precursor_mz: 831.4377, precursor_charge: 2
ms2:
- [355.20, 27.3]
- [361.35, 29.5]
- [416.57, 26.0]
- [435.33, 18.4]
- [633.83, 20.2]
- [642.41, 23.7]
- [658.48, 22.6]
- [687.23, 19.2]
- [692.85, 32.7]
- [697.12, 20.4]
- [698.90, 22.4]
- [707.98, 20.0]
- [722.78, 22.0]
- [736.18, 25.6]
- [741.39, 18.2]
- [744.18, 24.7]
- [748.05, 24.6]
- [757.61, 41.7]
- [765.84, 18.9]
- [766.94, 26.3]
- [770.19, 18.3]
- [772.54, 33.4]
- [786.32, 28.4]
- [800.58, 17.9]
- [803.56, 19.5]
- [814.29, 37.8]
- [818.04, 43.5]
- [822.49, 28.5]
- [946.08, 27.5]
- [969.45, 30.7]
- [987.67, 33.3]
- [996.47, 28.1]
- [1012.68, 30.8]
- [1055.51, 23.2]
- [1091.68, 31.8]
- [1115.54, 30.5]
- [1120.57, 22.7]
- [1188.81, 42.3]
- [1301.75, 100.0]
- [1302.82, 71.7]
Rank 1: KLSELSNSQQSVQTL
Posterior probability: 0.99
Calculated monoisotopic mass: 1660.8632 Da
Backbone bonds with an ion: 7 of 14
Cleavage: one end was not made by the enzyme
Order taken from the database: K1-L5, S11-V12, Q13-L15
Peaks accounted for: 1301.75 = b_12+, 1302.82 = b_12+ iso1, 772.54 = b_7+, 987.67 = b_9+, 1091.68 = y_10+, 1115.54 = b_10+, 361.35 = y_3+, 822.49 = precursor-H2O++, 658.48 = b_6+, 803.56 = y_7+

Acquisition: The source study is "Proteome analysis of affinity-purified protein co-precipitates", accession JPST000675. The sample under study is from Homo sapiens. Experimental condition: strain: HEK293T; material: nucleosome/chromatin fraction; extract: affinity purification. Digestion enzyme: trypsin. Low-resolution MS/MS; allow 0.5 m/z on fragment masses.